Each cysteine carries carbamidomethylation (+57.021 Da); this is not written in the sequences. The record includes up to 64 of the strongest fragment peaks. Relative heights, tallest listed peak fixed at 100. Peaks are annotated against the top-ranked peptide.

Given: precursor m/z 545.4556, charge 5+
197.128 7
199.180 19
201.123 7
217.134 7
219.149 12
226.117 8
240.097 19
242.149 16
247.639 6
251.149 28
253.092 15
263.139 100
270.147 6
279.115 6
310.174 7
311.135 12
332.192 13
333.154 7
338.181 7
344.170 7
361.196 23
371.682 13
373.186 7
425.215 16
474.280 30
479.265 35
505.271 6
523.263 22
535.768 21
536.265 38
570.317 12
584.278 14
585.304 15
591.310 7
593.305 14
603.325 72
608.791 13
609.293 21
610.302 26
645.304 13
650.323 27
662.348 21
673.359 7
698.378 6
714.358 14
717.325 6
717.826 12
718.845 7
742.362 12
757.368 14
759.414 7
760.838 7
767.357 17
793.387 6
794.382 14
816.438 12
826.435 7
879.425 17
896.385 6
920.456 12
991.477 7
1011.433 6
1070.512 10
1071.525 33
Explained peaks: 603.325: y4 | 474.280: y3 | 251.149: b2 | 650.323: b6 | 361.196: y2 | 425.215: b4 | 585.304: y4-H2O | 645.304: y12 2+ | 717.826: b13 2+ isotope | 816.438: y7 | 344.170: y2-NH3 | 759.414: y6 | 338.181: b3 | 717.325: b13 2+
Suggested sequence: LHSSPQMAAQHNMVDDGSGGVEIWR picked at isotope +1 - high, 90%
PTMs: none; Molecular formula: C114H176N36O38S2; Monoisotopic mass: 2721.2388 Da; Share of listed intensity explained: 27%; Bond coverage: 10 of 24; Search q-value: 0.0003; From protein: Scinderin (Scin, Q60604); Position in protein: 378-402; Neutral mass: 2722.242 Da (M+1 peak)

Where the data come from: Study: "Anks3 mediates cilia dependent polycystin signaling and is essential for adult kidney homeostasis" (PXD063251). The biological material was derived from Mus musculus. Conditions of this sample: strain: Pkd1 flox/flox; Pax8rtTA; TetOCre; material: primary kidney cell culture; extract: anti-Anks3 immunoprecipitate, 75 kDa gel band. Proteins were proteolysed with trypsin. The experiment used Q Exactive Plus as its mass spectrometer.